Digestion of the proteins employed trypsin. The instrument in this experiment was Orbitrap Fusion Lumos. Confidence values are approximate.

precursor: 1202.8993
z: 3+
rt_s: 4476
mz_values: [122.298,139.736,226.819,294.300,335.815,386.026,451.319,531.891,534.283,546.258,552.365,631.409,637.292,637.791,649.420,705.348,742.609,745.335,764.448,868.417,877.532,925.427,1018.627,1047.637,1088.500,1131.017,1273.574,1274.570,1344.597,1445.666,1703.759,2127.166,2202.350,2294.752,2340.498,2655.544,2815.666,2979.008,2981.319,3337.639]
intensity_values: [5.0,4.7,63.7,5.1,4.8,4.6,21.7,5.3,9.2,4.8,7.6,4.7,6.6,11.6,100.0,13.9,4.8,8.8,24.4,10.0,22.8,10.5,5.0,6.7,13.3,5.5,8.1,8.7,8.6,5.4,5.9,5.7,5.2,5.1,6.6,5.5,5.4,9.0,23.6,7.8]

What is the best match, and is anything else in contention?
[TMTpro]-GGDGNYGYNAATEEYGNM[Oxidation]IDM[Oxidation]GILDPTK[TMTpro] - 0.99

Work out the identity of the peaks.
[(451.319, "y1"), (534.283, "b3"), (552.365, "y2"), (631.409, "y3-18"), (649.420, "y3"), (705.348, "b5"), (764.448, "y4"), (868.417, "b6"), (877.532, "y5"), (925.427, "b7"), (1047.637, "y7"), (1088.500, "b8"), (1273.574, "b10"), (1274.570, "b10 iso1"), (1344.597, "b11"), (1445.666, "b12"), (1703.759, "b14")]

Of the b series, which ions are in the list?
b3, b5, b6, b7, b8, b10, b11, b12 and b14.

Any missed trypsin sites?
No missed sites.